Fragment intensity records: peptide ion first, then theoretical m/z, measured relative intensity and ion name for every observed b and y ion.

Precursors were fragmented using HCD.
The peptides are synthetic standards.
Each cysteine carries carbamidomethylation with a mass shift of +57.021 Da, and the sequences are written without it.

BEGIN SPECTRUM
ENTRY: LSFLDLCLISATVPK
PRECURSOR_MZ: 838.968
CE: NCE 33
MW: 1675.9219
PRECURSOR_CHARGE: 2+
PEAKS
• 147.113 — 25 "y1"
• 201.123 — 36 "b2"
• 244.166 — 100 "y2"
• 343.234 — 17 "y3"
• 348.192 — 28 "b3"
• 444.282 — 9 "y4"
• 461.276 — 9 "b4"
• 515.319 — 10 "y5"
• 576.303 — 21 "b5"
• 602.351 — 36 "y6"
• 715.435 — 30 "y7"
• 828.519 — 21 "y8"
• 849.417 — 12 "b7"
• 988.550 — 50 "y9"
• 1101.634 — 25 "y10"
• 1216.661 — 43 "y11"
• 1329.745 — 12 "y12"
END SPECTRUM

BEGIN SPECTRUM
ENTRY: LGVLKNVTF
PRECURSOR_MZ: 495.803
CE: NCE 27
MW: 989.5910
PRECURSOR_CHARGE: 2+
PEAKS
• 166.086 — 100 "y1"
• 171.113 — 13 "b2"
• 267.134 — 26 "y2"
• 270.181 — 18 "b3"
• 383.265 — 4 "b4"
• 410.750 — 6 "y7(2+)"
• 413.263 — 12 "b8(2+)"
• 608.340 — 18 "y5"
• 625.403 — 8 "b6"
• 721.424 — 28 "y6"
• 724.472 — 34 "b7"
• 820.493 — 11 "y7"
• 825.519 — 40 "b8"
• 877.514 — 31 "y8"
END SPECTRUM

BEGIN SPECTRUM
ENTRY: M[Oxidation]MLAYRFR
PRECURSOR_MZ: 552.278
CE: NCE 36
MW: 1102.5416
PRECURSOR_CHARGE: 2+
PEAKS
• 175.119 — 100 "y1"
• 279.083 — 42 "b2"
• 321.180 — 4 "y4(2+)"
• 322.187 — 36 "y2"
• 356.698 — 18 "y5(2+)"
• 392.167 — 9 "b3"
• 413.240 — 78 "y6(2+)"
• 478.288 — 5 "y3"
• 641.352 — 30 "y4"
• 712.389 — 36 "y5"
• 825.473 — 44 "y6"
END SPECTRUM

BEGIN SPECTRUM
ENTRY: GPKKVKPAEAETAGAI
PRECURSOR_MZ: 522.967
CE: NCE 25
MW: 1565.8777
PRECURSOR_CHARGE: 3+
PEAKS
• 132.102 — 45 "y1"
• 155.081 — 1 "b2"
• 203.139 — 10 "y2"
• 260.160 — 2 "y3"
• 283.176 — 1 "b3"
• 319.721 — 1 "b6(2+)"
• 331.198 — 1 "y4"
• 411.271 — 1 "b4"
• 432.245 — 1 "y5"
• 468.287 — 1 "b9(2+)"
• 503.806 — 1 "b10(2+)"
• 510.340 — 2 "b5"
• 568.327 — 2 "b11(2+)"
• 618.851 — 7 "b12(2+)"
• 638.435 — 1 "b6"
• 654.370 — 16 "b13(2+)"
• 682.880 — 68 "b14(2+)"
• 718.399 — 100 "b15(2+)"
• 935.567 — 1 "b9"
• 1006.604 — 1 "b10"
• 1135.647 — 1 "b11"
END SPECTRUM

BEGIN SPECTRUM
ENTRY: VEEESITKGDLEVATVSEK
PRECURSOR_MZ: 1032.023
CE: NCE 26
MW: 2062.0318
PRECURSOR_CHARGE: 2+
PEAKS
• 229.118 — 9 "b2"
• 363.187 — 51 "y3"
• 462.256 — 14 "y4"
• 487.203 — 13 "b4"
• 563.304 — 25 "y5"
• 634.341 — 38 "y6"
• 687.320 — 11 "b6"
• 715.357 — 10 "b13(2+)"
• 788.925 — 27 "y15(2+)"
• 853.446 — 14 "y16(2+)"
• 916.462 — 12 "b8"
• 917.968 — 47 "y17(2+)"
• 975.536 — 29 "y9"
• 1088.511 — 14 "b10"
• 1147.584 — 100 "y11"
• 1275.679 — 31 "y12"
• 1330.637 — 12 "b12"
• 1376.727 — 39 "y13"
END SPECTRUM